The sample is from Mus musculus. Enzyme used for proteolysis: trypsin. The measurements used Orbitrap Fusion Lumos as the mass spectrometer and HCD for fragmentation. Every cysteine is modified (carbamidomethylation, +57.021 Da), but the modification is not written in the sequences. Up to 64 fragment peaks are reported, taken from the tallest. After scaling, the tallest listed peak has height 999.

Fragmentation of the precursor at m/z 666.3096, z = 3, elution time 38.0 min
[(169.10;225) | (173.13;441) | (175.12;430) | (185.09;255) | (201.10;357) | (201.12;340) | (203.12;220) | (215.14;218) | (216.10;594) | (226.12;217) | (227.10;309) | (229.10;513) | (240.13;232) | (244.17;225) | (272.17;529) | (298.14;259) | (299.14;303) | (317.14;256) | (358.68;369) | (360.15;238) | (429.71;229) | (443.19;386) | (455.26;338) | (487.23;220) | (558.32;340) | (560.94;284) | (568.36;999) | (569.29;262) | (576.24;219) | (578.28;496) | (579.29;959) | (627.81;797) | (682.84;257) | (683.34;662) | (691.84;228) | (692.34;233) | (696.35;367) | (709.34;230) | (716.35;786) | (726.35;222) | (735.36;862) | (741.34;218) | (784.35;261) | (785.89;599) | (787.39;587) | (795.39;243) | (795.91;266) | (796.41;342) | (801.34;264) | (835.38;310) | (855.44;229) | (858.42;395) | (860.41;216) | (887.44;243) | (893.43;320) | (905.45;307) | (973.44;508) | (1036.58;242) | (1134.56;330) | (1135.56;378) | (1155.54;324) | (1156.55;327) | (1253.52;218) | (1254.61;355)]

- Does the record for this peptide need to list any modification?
  Yes, the peptide is modified: phosphorylation on S8.

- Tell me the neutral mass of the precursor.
  The m/z less the proton mass (1.00728), all multiplied by 3, is 1995.907 Da.

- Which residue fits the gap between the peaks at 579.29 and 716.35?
  They sit 137.06 apart, and that matches histidine (H) (residue mass 137.06).

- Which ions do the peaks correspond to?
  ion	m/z
y1 +R	175.12
y2 +P	272.17
y5 +GYS	579.29
y6 +H	716.35
y6++	358.68
y7 +A	787.39
y8 +A	858.42
y8++	429.71
y9 +D	973.44
y9++	487.23
y11 +S[+79.9663]I	1253.52
y14++ +SQV	784.35
b2 +IS	201.12
y11-H3PO4++	578.28
y12-H3PO4	1254.61
y12-H3PO4++	627.81
y13-H3PO4++	691.84
y14-H3PO4++	735.36
y15-H3PO4++	785.89
y17-H3PO4++	893.43
a2	173.13
internal SP	185.09
internal SQ	216.10
internal SQT	317.14
y13-H3PO4++ isotope	692.34

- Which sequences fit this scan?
  ISQTSQVS[+79.9663]IDAAHGYSPR - 0.99

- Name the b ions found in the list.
  b2.

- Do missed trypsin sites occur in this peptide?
  No, none.

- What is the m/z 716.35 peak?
  m/z 716.35, ion y6, the last 6 residues (HGYSPR), charge 1+.